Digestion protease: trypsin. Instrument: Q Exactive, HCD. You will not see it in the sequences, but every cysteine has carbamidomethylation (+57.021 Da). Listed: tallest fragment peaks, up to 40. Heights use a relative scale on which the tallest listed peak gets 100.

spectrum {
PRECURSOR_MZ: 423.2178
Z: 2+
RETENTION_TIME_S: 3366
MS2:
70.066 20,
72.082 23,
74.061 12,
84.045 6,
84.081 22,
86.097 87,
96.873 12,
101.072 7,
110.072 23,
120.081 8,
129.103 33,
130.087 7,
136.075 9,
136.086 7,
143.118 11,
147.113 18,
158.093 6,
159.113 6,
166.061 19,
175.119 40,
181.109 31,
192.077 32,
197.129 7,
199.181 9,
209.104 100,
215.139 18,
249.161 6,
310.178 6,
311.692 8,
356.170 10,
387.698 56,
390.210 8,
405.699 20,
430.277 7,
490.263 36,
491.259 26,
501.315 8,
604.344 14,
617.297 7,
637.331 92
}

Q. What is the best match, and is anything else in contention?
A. AHFSVER 99%

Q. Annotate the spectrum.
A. 175.119 y1; 490.263 y4; 637.331 y5; 387.698 y6++; 209.104 b2; 356.170 b3; 158.093 y1-NH3; 181.109 a2; 72.082 immonium V; 84.045 immonium E-H2O; 110.072 immonium H; 120.081 immonium F

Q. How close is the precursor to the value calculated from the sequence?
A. Error in ppm: +2.2 (calculated m/z 423.2169).

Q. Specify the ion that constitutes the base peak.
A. m/z 209.104 corresponds to b2, i.e. the first 2 residues (AH), charge 1+.